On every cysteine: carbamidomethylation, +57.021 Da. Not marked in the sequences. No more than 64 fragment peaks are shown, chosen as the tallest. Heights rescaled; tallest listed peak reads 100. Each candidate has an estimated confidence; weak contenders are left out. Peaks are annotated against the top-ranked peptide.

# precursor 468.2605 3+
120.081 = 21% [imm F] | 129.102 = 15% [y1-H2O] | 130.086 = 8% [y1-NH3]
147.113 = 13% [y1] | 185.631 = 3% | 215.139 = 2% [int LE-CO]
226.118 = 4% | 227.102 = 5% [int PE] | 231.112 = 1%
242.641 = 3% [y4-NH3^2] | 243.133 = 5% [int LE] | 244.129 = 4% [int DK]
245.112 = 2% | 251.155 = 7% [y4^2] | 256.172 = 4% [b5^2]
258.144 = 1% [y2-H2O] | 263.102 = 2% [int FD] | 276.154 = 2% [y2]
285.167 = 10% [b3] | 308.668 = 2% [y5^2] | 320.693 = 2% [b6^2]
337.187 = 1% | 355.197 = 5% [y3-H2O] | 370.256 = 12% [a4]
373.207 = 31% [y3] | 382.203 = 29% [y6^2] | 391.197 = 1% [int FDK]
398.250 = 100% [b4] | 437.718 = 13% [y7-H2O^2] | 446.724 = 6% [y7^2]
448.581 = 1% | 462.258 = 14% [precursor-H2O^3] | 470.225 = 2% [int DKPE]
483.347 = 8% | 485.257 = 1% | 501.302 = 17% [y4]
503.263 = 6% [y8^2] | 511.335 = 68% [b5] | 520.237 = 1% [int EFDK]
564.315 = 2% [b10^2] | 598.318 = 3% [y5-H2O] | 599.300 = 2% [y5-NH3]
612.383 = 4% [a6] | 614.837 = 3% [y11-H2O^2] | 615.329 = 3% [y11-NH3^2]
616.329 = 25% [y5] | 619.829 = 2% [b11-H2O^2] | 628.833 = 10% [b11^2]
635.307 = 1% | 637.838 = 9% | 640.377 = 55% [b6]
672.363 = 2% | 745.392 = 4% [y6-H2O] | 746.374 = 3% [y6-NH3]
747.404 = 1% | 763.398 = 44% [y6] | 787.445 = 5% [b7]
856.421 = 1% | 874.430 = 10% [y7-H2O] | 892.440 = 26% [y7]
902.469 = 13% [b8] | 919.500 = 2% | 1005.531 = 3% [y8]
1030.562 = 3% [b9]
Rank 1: RGAILEFDKPEK 99%
Modifications: none
Elemental formula: C63H103N17O19
Calculated monoisotopic mass: 1401.7616 Da
Mass error: -1.4 ppm
Matched intensity: 94%
Bonds covered: 9 of 11

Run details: The fragments were produced by HCD. The sample consists of synthetic peptides.